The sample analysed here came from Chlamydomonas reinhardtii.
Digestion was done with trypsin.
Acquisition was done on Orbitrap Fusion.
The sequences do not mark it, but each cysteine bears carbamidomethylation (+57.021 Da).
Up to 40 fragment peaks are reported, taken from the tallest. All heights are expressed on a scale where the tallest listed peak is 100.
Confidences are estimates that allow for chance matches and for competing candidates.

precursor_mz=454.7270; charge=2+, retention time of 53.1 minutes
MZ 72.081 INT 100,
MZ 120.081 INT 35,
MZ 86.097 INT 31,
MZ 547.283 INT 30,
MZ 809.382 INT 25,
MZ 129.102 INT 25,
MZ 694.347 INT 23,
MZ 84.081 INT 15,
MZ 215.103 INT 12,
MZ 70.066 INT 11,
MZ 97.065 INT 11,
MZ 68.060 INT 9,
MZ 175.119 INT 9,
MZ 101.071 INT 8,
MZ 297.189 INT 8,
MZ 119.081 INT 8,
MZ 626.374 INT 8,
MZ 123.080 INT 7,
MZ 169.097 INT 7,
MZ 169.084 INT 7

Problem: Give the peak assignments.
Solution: 175.119 (y(1) +R) | 547.283 (y(5)) | 694.347 (y(6) +F) | 809.382 (y(7) +D) | 215.103 (b(2) +VD) | 72.081 (immonium V) | 120.081 (immonium F)

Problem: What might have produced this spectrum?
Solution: VDFGESVR
Posterior probability: 98%
Next best: none close

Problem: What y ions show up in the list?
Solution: y1, y5, y6 and y7.